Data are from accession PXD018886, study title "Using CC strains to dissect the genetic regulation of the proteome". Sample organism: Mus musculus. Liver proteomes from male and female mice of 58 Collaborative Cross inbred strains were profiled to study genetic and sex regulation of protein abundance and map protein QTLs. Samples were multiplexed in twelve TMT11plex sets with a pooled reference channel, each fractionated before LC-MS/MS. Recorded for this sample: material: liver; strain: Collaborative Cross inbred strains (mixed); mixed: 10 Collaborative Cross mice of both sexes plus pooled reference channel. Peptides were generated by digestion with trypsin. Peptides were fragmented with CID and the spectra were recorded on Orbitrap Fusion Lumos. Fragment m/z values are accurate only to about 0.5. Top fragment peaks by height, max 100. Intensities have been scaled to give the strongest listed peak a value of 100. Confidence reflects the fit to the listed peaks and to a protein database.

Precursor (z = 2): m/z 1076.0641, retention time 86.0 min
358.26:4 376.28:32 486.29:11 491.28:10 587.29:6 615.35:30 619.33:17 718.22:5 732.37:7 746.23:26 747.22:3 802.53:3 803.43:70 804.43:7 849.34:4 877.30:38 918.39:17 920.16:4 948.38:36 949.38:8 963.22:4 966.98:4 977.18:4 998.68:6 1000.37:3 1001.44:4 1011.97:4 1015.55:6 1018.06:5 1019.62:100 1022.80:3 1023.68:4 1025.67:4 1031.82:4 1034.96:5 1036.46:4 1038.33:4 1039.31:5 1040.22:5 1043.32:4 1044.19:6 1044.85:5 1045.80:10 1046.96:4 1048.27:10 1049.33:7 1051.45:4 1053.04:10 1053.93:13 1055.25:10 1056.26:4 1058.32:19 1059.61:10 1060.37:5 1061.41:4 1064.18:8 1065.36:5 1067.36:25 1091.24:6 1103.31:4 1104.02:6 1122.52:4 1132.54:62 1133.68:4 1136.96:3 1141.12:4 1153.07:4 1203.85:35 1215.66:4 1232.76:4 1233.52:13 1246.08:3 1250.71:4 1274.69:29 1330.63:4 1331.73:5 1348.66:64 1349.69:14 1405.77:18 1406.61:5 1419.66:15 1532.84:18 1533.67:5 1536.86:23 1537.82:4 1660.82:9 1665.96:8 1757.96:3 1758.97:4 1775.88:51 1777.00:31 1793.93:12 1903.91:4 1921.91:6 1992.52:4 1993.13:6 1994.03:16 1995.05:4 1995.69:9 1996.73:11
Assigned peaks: y7 1019.62, y5 803.43, b10 1348.66, y8 or b8 1132.54, b14 1775.88, b5 877.30, b6 948.38, y9 1203.85, y1 376.28, b14 isotope 1777.00, b3 615.35, y10 1274.69, b4 746.23, p-H2O 2+ 1067.36, y12 1536.86, y11 1405.77, b12 1532.84, y3 619.33, y6 918.39, b11 1419.66, b10 isotope 1349.69, b9 1233.52, y14 1793.93, b2 486.29, y2 491.28, b13 1660.82, y13 1665.96, b6 isotope 949.38, y5 isotope 804.43, y4 732.37, a3 587.29, a4 718.22, b10-NH3 1331.73, b12 isotope 1533.67, y11 isotope 1406.61, y12 isotope 1537.82, b10-H2O 1330.63, a5 849.34, b9-H2O 1215.66, b14-H2O isotope 1758.97, b14-H2O 1757.96, b4 isotope 747.22
Proposed peptide: (+229.16)-QQEMMAALTDAIQDK(+229.16)
Confidence in the match: firm, 99%
Also possible: none
Calculated monoisotopic mass: 2150.1117 Da
Precursor mass error: +0.9 ppm
Matched intensity: 73%
Bond coverage: 13 of 14
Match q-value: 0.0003
From protein: Stalled ribosome sensor GCN1 (Gcn1, E9PVA8)
Location: 1415-1429
Organism: Mus musculus
Precursor neutral mass: 2150.114 Da
Order taken from the database: A7-L8